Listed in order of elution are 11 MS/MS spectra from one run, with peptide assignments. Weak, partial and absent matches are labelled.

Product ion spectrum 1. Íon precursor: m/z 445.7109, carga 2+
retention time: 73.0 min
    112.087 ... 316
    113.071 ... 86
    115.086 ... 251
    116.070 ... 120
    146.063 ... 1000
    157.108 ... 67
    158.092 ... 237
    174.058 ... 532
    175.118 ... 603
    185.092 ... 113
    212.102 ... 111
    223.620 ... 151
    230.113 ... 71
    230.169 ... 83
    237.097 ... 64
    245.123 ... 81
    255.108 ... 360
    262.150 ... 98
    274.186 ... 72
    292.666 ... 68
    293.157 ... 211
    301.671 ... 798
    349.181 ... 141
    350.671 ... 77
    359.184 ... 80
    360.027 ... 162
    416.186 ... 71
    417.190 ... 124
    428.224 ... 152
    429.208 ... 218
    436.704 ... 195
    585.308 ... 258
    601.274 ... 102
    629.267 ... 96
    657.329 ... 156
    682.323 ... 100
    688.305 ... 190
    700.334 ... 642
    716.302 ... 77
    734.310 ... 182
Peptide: (ac)-MDRPSSR 95%
Precursor mass error: -0.4 ppm; Share of listed intensity explained: 78%; From protein: Intraflagellar transport protein 74 (IFT74, Q6RCE1); Species: Chlamydomonas reinhardtii
Fragment assignments: 112.09 (imm R-NH3); 146.06 (a(1)+); 157.11 (y(1)-H2O+); 158.09 (y(1)-NH3+); 174.06 (b(1)+); 175.12 (y(1)+); 185.09 (internal PS); 223.62 (y(4)++); 245.12 (y(2)-NH3+); 262.15 (y(2)+); 292.67 (y(5)-H2O++); 293.16 (y(5)-NH3++); 301.67 (y(5)++); 349.18 (y(3)+); 350.67 (y(6)-NH3++); 359.18 (y(6)++); 417.19 (a(3)+); 428.22 (y(4)-H2O+); 429.21 (y(4)-NH3+); 436.70 (p-H2O++); 585.31 (y(5)-NH3+); 601.27 (a(5)+); 629.27 (b(5)+); 688.31 (a(6)+); 700.33 (y(6)-NH3+); 716.30 (b(6)+)

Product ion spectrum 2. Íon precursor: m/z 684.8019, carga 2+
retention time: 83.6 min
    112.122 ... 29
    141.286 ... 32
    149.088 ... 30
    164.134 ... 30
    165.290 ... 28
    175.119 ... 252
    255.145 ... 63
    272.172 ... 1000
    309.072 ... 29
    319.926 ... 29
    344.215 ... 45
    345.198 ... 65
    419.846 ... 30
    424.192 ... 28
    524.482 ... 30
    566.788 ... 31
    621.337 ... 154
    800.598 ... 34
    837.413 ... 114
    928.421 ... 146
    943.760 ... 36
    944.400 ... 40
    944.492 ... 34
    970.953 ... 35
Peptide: no reliable match

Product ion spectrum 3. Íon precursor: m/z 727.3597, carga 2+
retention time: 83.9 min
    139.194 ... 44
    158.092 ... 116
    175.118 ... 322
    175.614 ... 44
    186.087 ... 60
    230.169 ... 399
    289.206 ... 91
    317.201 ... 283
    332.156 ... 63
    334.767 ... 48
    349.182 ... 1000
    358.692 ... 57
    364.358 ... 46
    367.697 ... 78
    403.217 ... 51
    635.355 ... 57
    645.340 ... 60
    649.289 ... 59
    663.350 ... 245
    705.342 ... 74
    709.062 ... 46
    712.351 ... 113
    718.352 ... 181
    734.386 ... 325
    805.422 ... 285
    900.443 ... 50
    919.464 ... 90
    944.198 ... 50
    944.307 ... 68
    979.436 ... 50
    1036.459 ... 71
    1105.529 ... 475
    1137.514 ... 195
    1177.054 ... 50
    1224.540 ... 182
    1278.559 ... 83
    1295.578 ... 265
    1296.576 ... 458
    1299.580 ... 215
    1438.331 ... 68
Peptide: (tmt)-STGSTAANADSSR 99%
Precursor mass error: +2.8 ppm; Share of listed intensity explained: 68%; From protein: Kinesin-like protein (CHLRE_09g386700v5, A0A2K3DCE9); Species: Chlamydomonas reinhardtii
Fragment assignments: 158.09 (y(1)-NH3+); 175.12 (y(1)+); 186.09 (internal AN); 230.17 (tag ion); 289.21 (a(1)+); 317.20 (b(1)+); 332.16 (y(3)-NH3+); 349.18 (y(3)+); 635.36 (a(5)+); 645.34 (b(5)-H2O+); 649.29 (y(6)+); 663.35 (b(5)+); 718.35 (p-H2O++); 734.39 (b(6)+); 805.42 (b(7)+); 919.46 (b(8)+); 979.44 (y(10)+); 1036.46 (y(11)+); 1105.53 (b(10)+); 1137.51 (y(12)+)

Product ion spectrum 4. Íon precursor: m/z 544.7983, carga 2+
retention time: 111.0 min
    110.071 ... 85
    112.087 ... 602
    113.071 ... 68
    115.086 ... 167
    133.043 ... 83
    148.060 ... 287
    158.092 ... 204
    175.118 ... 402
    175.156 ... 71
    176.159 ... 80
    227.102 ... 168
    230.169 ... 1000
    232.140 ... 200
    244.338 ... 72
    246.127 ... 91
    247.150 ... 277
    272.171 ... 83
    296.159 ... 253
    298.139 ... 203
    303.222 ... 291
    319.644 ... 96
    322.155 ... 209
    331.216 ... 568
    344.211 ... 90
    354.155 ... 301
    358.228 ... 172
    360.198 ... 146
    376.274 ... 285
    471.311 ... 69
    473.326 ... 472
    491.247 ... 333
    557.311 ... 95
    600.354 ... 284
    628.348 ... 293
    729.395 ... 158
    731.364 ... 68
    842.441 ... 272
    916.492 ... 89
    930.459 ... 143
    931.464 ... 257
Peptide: (tmt)-QLEEQGR 85%; or other 15%
Precursor mass error: -0.4 ppm; Share of listed intensity explained: 36%; From protein: Uncharacterized protein (CHLRE_18g749797v5, A0A2K3CNK3); Species: Chlamydomonas reinhardtii
Fragment assignments: 112.09 (imm R-NH3); 158.09 (y(1)-NH3+); 175.12 (y(1)+); 230.17 (tag ion); 232.14 (y(2)+); 358.23 (b(1)+); 360.20 (y(3)+); 471.31 (b(2)+); 600.35 (b(3)+); 729.40 (b(4)+); 731.36 (y(6)+)

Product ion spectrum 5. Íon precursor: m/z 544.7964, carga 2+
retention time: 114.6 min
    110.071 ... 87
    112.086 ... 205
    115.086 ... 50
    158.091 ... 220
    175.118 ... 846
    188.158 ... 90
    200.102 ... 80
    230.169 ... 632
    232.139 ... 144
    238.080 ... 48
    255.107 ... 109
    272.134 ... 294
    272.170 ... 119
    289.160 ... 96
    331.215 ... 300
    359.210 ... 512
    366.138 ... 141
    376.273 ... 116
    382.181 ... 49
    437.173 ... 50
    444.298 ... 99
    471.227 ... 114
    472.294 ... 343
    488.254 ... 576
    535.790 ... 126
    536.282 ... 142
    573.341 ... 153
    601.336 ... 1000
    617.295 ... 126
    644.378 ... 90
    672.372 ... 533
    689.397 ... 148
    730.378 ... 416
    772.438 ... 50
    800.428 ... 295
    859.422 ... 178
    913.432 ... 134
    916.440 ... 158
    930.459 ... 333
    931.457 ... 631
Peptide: (tmt)-ELEAQNR 90%
Precursor mass error: -3.9 ppm; Share of listed intensity explained: 74%; From protein: Uncharacterized protein (CHLRE_11g475600v5, A0A2K3D8B9); Species: Chlamydomonas reinhardtii
Fragment assignments: 112.09 (imm R-NH3); 158.09 (y(1)-NH3+); 175.12 (y(1)+); 200.10 (internal AQ); 230.17 (tag ion); 272.13 (y(2)-NH3+); 289.16 (y(2)+); 331.22 (a(1)+); 359.21 (b(1)+); 444.30 (a(2)+); 471.23 (y(4)-NH3+); 472.29 (b(2)+); 488.25 (y(4)+); 535.79 (p-H2O++); 536.28 (p-NH3++); 573.34 (a(3)+); 601.34 (b(3)+); 617.30 (y(5)+); 644.38 (a(4)+); 672.37 (b(4)+); 730.38 (y(6)+); 772.44 (a(5)+); 800.43 (b(5)+)

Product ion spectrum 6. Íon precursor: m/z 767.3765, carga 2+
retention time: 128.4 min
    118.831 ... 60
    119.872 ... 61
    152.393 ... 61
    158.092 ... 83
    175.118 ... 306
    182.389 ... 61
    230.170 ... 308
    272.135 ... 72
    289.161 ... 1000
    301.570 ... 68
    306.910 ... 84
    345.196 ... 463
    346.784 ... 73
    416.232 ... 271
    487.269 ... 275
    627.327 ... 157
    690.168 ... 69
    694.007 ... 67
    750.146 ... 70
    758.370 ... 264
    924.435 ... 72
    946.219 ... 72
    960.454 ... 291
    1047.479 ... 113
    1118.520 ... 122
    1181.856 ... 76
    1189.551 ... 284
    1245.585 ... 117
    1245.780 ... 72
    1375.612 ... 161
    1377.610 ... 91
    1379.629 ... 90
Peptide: (tmt)-DAAAGGSSGGIGDGGR 90%
Precursor mass error: +0.2 ppm; Share of listed intensity explained: 73%; From protein: Uncharacterized protein (CHLRE_04g212550v5, A0A2K3DTY8); Species: Chlamydomonas reinhardtii
Fragment assignments: 158.09 (y(1)-NH3+); 175.12 (y(1)+); 230.17 (tag ion); 272.14 (y(3)-NH3+); 289.16 (y(3)+); 345.20 (b(1)+); 416.23 (b(2)+); 487.27 (b(3)+); 758.37 (p-H2O++); 960.45 (b(10)+); 1047.48 (y(13)+); 1118.52 (y(14)+); 1189.55 (y(15)+); 1245.59 (b(13)+)

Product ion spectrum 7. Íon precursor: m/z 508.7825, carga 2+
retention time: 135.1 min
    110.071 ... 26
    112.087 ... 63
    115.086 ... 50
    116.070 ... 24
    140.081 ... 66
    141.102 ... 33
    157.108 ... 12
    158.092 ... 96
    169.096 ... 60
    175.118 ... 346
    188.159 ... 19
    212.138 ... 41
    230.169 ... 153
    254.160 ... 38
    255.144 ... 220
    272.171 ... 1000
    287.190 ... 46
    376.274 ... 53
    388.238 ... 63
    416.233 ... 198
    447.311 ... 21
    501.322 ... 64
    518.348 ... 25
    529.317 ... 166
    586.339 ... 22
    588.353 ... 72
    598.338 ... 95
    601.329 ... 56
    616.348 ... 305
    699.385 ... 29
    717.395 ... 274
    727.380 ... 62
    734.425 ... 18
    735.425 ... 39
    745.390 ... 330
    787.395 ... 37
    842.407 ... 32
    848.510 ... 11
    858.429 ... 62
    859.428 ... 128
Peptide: (tmt)-GELSEPR 90%
Precursor mass error: +0.3 ppm; Share of listed intensity explained: 82%; From protein: Cyclic nucleotide-binding domain-containing protein (CHLRE_02g093850v5, A0A2K3E1G8); Species: Chlamydomonas reinhardtii
Fragment assignments: 112.09 (imm R-NH3); 157.11 (y(1)-H2O+); 158.09 (y(1)-NH3+); 175.12 (y(1)+); 230.17 (tag ion); 254.16 (y(2)-H2O+); 255.14 (y(2)-NH3+); 272.17 (y(2)+); 287.19 (b(1)+); 388.24 (a(2)+); 416.23 (b(2)+); 501.32 (a(3)+); 529.32 (b(3)+); 588.35 (a(4)+); 598.34 (b(4)-H2O+); 601.33 (y(5)+); 616.35 (b(4)+); 717.40 (a(5)+); 727.38 (b(5)-H2O+); 745.39 (b(5)+)

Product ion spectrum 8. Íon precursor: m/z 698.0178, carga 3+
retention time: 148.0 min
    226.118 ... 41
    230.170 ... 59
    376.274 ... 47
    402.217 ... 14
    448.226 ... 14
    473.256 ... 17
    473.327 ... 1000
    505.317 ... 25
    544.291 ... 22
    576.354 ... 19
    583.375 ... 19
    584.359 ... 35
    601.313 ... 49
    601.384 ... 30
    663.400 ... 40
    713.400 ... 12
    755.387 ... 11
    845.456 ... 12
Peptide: not identified

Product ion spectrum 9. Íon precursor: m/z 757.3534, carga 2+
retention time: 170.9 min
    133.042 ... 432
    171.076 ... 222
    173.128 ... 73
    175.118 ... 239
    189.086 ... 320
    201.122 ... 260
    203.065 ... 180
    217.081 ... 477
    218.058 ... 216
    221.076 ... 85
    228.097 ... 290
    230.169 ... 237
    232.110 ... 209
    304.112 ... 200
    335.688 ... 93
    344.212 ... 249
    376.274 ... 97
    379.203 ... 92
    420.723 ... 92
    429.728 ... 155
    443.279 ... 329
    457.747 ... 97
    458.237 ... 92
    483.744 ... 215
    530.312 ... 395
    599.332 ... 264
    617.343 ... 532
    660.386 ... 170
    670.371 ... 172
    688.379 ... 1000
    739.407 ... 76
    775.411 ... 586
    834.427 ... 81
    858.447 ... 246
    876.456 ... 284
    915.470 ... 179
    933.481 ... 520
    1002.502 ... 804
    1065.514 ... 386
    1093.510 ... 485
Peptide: (tmt)-NVSSASTGC(cam)VTDS 99%
Precursor mass error: -0.4 ppm; Share of listed intensity explained: 76%; From protein: dihydroxy-acid dehydratase (CHLRE_03g206600v5, A8IX80); Species: Chlamydomonas reinhardtii
Fragment assignments: 133.04 (imm C(cam)); 171.08 (internal ST-H2O); 173.13 (internal VT-CO); 189.09 (internal ST); 201.12 (internal VT); 203.07 (y(2)-H2O+); 217.08 (internal TD); 218.06 (internal GC(cam)); 221.08 (y(2)+); 230.17 (tag ion); 304.11 (y(3)-H2O+); 344.21 (b(1)+); 443.28 (b(2)+); 530.31 (b(3)+); 599.33 (b(4)-H2O+); 617.34 (b(4)+); 660.39 (a(5)+); 670.37 (b(5)-H2O+); 688.38 (b(5)+); 775.41 (b(6)+); 858.45 (b(7)-H2O+); 876.46 (b(7)+); 915.47 (b(8)-H2O+); 933.48 (b(8)+); 1065.51 (a(9)+); 1093.51 (b(9)+)

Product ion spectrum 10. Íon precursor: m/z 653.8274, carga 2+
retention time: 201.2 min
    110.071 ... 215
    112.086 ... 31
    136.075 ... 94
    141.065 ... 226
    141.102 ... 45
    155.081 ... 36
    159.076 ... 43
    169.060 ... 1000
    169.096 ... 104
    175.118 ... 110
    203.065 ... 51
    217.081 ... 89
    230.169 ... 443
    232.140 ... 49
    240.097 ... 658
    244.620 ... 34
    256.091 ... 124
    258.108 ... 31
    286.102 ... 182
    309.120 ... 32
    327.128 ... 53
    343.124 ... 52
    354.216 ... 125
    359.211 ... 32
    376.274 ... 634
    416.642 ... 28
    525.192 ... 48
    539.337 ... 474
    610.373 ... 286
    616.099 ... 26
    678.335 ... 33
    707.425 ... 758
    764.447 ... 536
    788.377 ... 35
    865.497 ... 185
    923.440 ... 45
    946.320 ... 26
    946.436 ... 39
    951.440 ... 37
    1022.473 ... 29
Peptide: no confident match

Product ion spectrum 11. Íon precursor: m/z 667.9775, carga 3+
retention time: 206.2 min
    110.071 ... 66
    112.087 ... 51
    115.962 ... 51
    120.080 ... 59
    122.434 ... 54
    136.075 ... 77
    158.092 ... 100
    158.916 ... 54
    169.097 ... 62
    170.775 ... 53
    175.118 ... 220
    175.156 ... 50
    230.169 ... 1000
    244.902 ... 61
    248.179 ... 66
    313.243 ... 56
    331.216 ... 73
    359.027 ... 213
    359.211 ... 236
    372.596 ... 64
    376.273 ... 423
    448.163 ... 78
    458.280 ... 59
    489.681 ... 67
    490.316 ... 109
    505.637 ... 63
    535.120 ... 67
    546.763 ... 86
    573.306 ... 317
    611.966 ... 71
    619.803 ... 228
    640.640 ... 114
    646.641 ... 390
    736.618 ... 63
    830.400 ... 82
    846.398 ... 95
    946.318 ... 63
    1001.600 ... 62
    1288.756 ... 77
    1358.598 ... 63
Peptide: unidentified

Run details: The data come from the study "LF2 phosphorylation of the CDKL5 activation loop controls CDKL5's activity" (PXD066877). Source organism: Chlamydomonas reinhardtii. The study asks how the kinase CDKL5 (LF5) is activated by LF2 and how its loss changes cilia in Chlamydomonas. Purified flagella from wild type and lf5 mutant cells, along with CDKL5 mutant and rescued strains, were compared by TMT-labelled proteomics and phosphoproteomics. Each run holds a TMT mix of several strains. Conditions of this sample: method: TMT 6-plex, Q Exactive Plus. Proteins were proteolysed with trypsin. The technique used to fragment the peptides was HCD.